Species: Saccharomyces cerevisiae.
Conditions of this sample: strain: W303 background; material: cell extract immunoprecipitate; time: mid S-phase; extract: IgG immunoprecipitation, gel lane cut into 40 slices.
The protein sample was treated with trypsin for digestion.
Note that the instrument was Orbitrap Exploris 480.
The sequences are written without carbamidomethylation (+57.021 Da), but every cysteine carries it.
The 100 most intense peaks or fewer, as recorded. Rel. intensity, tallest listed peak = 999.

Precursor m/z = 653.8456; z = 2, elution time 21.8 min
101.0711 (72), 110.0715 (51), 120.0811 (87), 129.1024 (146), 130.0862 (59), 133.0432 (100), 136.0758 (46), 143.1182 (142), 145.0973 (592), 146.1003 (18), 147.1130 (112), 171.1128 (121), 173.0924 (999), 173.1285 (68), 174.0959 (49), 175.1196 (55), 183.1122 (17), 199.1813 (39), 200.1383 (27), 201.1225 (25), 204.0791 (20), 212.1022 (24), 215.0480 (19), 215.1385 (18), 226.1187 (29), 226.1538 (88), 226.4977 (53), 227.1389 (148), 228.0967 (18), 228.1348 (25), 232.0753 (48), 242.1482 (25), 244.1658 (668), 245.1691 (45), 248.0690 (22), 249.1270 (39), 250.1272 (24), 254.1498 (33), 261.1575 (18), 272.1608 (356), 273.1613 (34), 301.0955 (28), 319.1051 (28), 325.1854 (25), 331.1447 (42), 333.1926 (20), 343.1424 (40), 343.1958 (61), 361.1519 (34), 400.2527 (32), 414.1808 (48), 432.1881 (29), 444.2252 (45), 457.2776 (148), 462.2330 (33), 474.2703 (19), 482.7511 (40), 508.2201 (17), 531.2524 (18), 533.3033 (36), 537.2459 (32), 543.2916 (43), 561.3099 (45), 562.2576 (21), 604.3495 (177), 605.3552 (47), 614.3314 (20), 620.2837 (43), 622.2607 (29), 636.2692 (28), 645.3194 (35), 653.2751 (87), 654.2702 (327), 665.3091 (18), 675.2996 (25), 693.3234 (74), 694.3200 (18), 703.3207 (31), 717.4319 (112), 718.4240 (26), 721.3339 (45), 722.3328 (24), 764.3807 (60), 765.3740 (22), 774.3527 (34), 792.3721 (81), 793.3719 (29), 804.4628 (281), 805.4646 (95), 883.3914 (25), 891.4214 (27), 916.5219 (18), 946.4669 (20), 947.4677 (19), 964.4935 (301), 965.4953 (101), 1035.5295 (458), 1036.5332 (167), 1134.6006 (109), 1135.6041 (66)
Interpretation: TAVACSLFGGVPK (firm, 99%)
PTMs: only the fixed ones | Calculated monoisotopic mass: 1305.6751 Da | Precursor mass error: +1.2 ppm | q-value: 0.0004 | Protein match: DNA replication licensing factor MCM2 (MCM2, P29469) | Position in protein: 513-525 | Taxon: Saccharomyces cerevisiae | Precursor neutral mass: 1305.677 Da
Identified fragments: 120.0811 -> Imm-F, 129.1024 -> y(1)-H2O, 130.0862 -> y(1)-NH3, 133.0432 -> Imm-C(cam), 143.1182 -> int(AV-CO), 145.0973 -> a(2), 146.1003 -> a(2) iso1, 147.1130 -> y(1), 171.1128 -> int(AV), 173.0924 -> b(2), 173.1285 -> int(SL-CO), 174.0959 -> b(2) iso1, 183.1122 -> int(SL-H2O), 201.1225 -> int(SL), 204.0791 -> int(AC-CO), 226.1538 -> y(2)-H2O, 227.1389 -> y(2)-NH3, 232.0753 -> int(AC), 242.1482 -> int(AVA), 244.1658 -> y(2), 245.1691 -> y(2) iso1, 248.0690 -> int(CS), 254.1498 -> b(3)-H2O, 272.1608 -> b(3), 273.1613 -> b(3) iso1, 301.0955 -> int(ACS-H2O), 319.1051 -> int(ACS), 325.1854 -> b(4)-H2O, 331.1447 -> int(VAC), 343.1424 -> int(CSL-H2O), 343.1958 -> b(4), 361.1519 -> int(CSL), 400.2527 -> y(4), 457.2776 -> y(5), 482.7511 -> y(9)++, 508.2201 -> int(CSLF), 604.3495 -> y(6), 605.3552 -> y(6) iso1, 717.4319 -> y(7), 804.4628 -> y(8), 805.4646 -> y(8) iso1, 964.4935 -> y(9), 965.4953 -> y(9) iso1, 1035.5295 -> y(10), 1036.5332 -> y(10) iso1, 1134.6006 -> y(11), 1135.6041 -> y(11) iso1